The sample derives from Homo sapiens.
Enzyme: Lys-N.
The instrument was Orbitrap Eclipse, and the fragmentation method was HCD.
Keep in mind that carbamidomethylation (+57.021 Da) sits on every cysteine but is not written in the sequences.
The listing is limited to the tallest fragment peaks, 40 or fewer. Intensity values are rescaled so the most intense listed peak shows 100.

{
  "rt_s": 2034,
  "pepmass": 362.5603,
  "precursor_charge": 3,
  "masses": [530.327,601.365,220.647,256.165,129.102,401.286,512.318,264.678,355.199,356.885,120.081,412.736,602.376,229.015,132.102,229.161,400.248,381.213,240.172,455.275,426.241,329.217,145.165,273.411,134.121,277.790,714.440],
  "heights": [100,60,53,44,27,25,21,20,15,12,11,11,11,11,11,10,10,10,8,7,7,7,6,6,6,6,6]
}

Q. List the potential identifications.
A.
#1 KKDIAERLL (confidence 99%)

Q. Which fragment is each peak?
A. 129.102 -> b2++; 132.102 -> y1; 240.172 -> b2-NH3; 355.199 -> b3-NH3; 356.885 -> parent-NH3+++; 401.286 -> y3; 412.736 -> b7-NH3++; 512.318 -> y4-H2O; 530.327 -> y4; 601.365 -> y5

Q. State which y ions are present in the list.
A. y1, y3, y4 and y5.

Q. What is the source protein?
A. Uncharacterized protein KIAA0513 (KIAA0513, O60268), residues 223 to 231.

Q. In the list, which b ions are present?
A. b2.